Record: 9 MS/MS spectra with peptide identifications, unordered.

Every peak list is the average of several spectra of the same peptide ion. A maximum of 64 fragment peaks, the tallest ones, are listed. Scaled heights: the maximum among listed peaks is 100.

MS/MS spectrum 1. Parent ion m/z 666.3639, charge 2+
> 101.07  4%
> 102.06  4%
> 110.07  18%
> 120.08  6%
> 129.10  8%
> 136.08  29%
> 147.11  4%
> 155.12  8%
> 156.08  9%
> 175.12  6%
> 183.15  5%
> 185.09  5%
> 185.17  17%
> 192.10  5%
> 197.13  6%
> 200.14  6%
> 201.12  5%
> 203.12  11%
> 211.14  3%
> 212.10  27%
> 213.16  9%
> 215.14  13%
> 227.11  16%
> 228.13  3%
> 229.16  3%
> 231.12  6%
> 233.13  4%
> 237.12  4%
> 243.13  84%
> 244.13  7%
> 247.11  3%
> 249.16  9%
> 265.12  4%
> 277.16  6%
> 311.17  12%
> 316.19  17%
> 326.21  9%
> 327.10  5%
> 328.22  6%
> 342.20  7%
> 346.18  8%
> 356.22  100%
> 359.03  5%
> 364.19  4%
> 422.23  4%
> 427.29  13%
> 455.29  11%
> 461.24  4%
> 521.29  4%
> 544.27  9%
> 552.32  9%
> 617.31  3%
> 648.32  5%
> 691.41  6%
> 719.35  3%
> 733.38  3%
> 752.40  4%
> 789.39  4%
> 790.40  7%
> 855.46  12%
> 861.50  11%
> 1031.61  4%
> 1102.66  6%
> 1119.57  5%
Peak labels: y(1) (147.11); y(6) (544.27); y(9) (855.46); b(2) (277.16); b(3) (364.19); y(1)-H2O (129.10); y(3)-NH3 (244.13); b(3)-H2O (346.18); a(2) (249.16); imm(E) (102.06); imm(Y) (136.08)
Call: IYSLPTLPEGGGK (90%)
Calculated mass: 1330.7133 Da

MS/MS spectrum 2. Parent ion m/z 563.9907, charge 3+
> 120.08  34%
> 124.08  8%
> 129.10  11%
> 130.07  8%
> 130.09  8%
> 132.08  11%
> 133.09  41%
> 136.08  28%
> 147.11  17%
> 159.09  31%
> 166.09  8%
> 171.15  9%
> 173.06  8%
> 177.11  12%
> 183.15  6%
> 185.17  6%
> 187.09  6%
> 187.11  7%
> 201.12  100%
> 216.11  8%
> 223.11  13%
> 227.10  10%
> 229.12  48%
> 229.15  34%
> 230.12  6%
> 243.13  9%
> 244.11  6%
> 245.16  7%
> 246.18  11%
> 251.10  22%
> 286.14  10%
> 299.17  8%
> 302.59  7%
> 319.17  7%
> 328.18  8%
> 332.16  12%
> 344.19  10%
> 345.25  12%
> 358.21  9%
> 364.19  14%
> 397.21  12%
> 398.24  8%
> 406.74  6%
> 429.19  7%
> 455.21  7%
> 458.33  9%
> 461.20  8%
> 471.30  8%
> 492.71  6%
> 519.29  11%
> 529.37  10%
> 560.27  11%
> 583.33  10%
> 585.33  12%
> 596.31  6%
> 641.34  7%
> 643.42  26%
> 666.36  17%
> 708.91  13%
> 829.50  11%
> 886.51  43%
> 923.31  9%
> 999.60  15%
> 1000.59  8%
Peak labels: y(1) (147.11); y(2) (246.18); y(3) (345.25); y(4) (458.33); y(5) (529.37); y(6) (643.42); y(7) (829.50); y(8) (886.51); y(9) (999.60); b(2) (229.12); b(3) (328.18); y(1)-H2O (129.10); y(1)-NH3 (130.09); y(2)-NH3 (229.15); y(7)-NH3^2+ (406.74); b(4)-H2O (397.21); b(5)-H2O (560.27); a(2) (201.12); VS internal (187.11); GW-CO internal (216.11); SY-CO internal (223.11); GW internal (244.11); SY internal (251.10); NAL internal (299.17); SYL internal (364.19); NALV internal (398.24); GWNA internal (429.19); imm(Y) (136.08); imm(W) (159.09); b(2) isotope (230.12); y(9) isotope (1000.59)
Call: DLVSYLLGWNALVVK (99%)
Calculated mass: 1688.9501 Da

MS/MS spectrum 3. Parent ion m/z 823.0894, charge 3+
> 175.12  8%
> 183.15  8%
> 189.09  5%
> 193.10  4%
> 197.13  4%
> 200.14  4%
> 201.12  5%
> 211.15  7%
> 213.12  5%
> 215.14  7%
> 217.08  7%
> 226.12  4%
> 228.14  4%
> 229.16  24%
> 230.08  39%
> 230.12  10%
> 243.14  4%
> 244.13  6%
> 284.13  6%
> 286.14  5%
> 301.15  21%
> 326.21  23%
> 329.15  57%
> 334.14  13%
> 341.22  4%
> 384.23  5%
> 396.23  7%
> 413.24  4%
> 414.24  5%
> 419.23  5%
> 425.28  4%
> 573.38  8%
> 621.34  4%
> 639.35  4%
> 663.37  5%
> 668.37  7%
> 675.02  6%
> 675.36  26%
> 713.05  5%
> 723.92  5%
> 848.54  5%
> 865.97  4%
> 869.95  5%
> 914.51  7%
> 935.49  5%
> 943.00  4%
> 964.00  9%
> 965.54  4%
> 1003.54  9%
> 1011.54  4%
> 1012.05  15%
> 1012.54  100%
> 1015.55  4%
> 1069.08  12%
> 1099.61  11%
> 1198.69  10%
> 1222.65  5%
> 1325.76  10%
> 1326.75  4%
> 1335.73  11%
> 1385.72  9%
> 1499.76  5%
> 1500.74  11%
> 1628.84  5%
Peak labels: y(1) (175.12); y(5) (573.38); y(7) (848.54); y(12) (1499.76); y(17)^2+ (1012.05); y(14)-NH3^2+ (869.95); y(17)-NH3^2+ (1003.54)
Call: D(mmts)AVIPGLQKDYEEDFKTALLR (90%)
Calculated mass: 2466.2465 Da | Protein's organism: Escherichia coli

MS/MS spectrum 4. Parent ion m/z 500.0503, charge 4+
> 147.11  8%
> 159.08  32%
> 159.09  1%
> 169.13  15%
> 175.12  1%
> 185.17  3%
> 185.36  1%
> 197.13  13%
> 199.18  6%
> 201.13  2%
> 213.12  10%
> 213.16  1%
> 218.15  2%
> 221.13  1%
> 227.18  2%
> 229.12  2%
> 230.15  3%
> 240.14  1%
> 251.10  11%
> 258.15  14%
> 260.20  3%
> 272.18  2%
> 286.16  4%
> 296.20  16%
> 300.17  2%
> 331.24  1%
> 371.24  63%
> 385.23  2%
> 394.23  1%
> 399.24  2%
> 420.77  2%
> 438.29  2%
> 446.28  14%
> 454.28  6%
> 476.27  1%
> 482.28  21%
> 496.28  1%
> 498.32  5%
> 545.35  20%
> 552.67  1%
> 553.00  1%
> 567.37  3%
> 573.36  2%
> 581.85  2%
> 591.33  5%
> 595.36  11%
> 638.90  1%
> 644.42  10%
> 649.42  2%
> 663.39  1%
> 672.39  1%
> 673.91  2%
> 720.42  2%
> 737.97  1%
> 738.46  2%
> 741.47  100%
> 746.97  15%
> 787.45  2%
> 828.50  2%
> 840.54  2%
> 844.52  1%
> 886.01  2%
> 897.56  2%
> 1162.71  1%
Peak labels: y(1) (147.11); y(2) (218.15); y(3) (331.24); y(5) (573.36); y(8) (844.52); y(14)^2+ (746.97); y(14)^3+ (498.32); y(15)^2+ (828.50); y(15)^3+ (552.67); y(16)^2+ (886.01); b(2) (227.18); b(10)^3+ (385.23); y(2)-NH3 (201.13); y(14)-H2O^2+ (737.97); y(14)-NH3^2+ (738.46); a(2) (199.18); y(15)^3+ isotope (553.00)
Call: ILDYPGRPLKTGLLEIAK (90%)
Calculated mass: 1996.1721 Da

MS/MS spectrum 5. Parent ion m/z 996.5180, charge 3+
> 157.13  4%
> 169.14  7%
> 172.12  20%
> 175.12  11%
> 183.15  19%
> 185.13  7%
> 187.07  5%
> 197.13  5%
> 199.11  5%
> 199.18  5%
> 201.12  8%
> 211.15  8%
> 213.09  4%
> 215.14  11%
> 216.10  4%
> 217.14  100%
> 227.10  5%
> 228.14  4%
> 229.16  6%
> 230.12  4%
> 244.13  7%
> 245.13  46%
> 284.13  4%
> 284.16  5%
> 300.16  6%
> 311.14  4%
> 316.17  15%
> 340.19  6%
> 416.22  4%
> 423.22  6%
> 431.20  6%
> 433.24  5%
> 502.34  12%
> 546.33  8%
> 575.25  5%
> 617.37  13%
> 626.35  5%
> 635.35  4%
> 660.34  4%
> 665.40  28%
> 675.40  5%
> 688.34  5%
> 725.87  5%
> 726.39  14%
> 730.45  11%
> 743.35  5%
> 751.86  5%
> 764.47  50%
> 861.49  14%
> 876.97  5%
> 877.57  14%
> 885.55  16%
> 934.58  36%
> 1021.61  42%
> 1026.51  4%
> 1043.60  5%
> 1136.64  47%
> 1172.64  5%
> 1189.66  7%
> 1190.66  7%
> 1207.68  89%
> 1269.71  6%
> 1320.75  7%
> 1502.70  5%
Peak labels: y(1) (175.12); y(4) (502.34); y(5) (665.40); y(6) (764.47); y(8) (934.58); y(9) (1021.61); y(10) (1136.64); y(11) (1207.68); y(12) (1320.75); y(11)-H2O (1189.66); y(11)-NH3 (1190.66); LA-CO internal (157.13); PL-CO internal (183.15); LA internal (185.13); AD internal (187.07); TL-H2O internal (197.13); PL internal (211.15); TL internal (215.14); LAD internal (300.16); GIVY internal (433.24)
Call: SPLGLADEHIETEKM(ox)LADSGIVYTLLR (85%) or something unlisted (15%)
Calculated mass: 2986.5321 Da | Protein's organism: Escherichia coli

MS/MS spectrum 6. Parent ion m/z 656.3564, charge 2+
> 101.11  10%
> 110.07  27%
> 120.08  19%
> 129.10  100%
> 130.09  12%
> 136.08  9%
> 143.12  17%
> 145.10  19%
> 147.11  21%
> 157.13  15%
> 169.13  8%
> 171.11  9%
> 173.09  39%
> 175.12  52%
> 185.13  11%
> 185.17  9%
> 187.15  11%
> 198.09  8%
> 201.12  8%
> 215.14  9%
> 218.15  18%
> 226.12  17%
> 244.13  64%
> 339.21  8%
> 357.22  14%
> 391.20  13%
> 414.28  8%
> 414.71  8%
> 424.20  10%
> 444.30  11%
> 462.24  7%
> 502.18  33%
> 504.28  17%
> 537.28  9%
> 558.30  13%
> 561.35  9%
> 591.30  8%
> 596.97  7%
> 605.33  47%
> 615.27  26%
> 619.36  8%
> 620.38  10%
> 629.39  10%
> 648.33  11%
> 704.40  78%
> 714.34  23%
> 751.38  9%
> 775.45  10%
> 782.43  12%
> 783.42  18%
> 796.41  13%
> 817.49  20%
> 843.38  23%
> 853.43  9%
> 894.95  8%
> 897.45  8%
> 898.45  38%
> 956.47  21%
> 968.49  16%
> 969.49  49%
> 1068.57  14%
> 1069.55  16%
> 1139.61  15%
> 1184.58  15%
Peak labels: y(1) (147.11); y(2) (218.15); y(4) (414.28); y(5) (561.35); y(7) (775.45); b(5) (424.20); b(6) (537.28); b(8) (751.38); b(9) (898.45); y(1)-H2O (129.10); y(1)-NH3 (130.09); y(2)-NH3 (201.12); b(3)-H2O (198.09); imm(K) (101.11); imm(H) (110.07); imm(F) (120.08)
Call: ASGAHIVDFPVAK (99%)
Calculated mass: 1310.6983 Da | Protein's organism: Escherichia coli

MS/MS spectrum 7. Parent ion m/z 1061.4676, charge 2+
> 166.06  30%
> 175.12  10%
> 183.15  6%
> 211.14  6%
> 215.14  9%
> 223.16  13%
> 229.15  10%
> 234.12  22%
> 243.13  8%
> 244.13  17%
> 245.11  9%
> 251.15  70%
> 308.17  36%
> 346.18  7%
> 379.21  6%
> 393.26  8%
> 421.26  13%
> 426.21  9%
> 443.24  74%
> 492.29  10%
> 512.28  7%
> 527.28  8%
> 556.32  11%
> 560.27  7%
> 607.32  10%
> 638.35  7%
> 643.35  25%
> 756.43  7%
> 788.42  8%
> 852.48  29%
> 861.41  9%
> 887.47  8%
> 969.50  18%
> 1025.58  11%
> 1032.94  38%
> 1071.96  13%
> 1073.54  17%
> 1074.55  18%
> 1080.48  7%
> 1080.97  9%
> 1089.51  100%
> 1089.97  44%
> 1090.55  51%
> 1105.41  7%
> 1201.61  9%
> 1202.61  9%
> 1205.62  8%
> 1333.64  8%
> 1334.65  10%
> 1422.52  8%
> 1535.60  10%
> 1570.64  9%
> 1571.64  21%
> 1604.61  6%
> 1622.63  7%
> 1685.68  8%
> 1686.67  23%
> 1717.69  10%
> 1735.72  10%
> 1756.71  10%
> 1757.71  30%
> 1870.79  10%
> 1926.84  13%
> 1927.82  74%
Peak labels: y(1) (175.12); y(3) (346.18); y(4) (443.24); y(5) (556.32); y(6) (643.35); y(7) (756.43); y(8) (887.47); y(10) (1073.54); y(11) (1201.61); b(2) (251.15); b(3) (308.17); b(4) (421.26); b(5) (492.29); b(6) (607.32); y(4)-NH3 (426.21); a(2) (223.16); a(4) (393.26); HGLA internal (379.21); y(10) isotope (1074.55); y(11) isotope (1202.61)
Call: IHGLADC(ph)MQGEMISLPGNR (99%)
Calculated mass: 2120.9207 Da | Protein's organism: Escherichia coli

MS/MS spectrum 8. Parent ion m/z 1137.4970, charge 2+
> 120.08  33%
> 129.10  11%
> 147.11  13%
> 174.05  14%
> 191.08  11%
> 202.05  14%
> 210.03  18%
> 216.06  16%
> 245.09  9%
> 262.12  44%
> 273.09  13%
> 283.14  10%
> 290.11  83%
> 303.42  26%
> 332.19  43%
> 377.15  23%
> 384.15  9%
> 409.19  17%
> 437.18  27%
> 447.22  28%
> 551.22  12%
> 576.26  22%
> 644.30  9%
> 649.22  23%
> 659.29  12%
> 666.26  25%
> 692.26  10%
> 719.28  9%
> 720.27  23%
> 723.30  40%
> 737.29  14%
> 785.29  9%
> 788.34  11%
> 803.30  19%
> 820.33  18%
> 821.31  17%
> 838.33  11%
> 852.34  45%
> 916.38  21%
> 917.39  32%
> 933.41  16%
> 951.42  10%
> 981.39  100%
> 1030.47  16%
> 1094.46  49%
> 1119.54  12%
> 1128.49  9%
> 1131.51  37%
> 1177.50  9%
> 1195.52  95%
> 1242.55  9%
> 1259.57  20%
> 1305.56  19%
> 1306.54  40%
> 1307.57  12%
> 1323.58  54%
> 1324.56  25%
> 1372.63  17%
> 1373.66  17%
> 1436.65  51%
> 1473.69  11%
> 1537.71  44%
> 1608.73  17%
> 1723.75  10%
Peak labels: y(1) (147.11); y(3) (332.19); y(4) (447.22); y(5) (576.26); y(6) (723.30); y(7) (852.34); y(8) (981.39); y(9) (1094.46); y(10) (1195.52); y(11) (1323.58); y(12) (1436.65); y(13) (1537.71); y(14) (1608.73); y(15) (1723.75); b(2) (290.11); b(3) (437.18); b(4) (551.22); b(5) (666.26); b(6) (737.29); b(7) (838.33); b(8) (951.42); y(1)-H2O (129.10); y(6)-CH4SO (659.29); y(7)-CH4SO (788.34); y(8)-CH4SO (917.39); y(9)-CH4SO (1030.47); y(10)-CH4SO (1131.51); y(10)-H2O (1177.50); y(11)-CH4SO (1259.57); y(11)-H2O (1305.56); y(11)-NH3 (1306.54); y(13)-CH4SO (1473.69); b(5)-NH3 (649.22); b(6)-H2O (719.28); b(6)-NH3 (720.27); b(7)-H2O (820.33); b(7)-NH3 (821.31); b(8)-H2O (933.41); a(1) (191.08); a(2) (262.12); a(3) (409.19); parent-H2O^2+ (1128.49); FND internal (377.15); imm(F) (120.08); y(11) isotope (1324.56)
Call: W(diox)AFNDATLQTIEEM(ox)EDGQK (99%)
Calculated mass: 2272.9794 Da

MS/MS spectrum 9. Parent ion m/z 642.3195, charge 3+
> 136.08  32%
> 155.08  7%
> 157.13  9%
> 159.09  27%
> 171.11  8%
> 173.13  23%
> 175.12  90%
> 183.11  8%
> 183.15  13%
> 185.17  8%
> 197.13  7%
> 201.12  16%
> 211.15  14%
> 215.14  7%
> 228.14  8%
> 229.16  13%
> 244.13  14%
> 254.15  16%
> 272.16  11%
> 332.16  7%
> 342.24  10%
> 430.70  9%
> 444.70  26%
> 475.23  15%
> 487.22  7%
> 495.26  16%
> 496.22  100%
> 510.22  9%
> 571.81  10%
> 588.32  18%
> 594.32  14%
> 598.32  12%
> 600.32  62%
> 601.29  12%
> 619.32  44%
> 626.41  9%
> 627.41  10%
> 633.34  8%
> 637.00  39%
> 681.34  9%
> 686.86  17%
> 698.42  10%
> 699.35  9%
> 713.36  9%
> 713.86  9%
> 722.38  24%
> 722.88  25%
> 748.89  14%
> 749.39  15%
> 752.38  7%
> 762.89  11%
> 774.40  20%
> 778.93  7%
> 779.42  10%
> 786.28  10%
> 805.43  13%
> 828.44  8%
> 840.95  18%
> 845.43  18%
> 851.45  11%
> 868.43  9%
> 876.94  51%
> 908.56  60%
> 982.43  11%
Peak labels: y(4) (495.26); y(5) (681.34); y(6) (752.38); y(8) (982.43); b(2) (201.12); b(3) (272.16); b(2)-H2O (183.11); b(3)-H2O (254.15); a(2) (173.13); imm(W) (159.09)
Call: LSALPSFVQDDAWSNFK (90%)
Calculated mass: 1923.9367 Da

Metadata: Organism(s): Escherichia coli. The peptide ions were fragmented by HCD.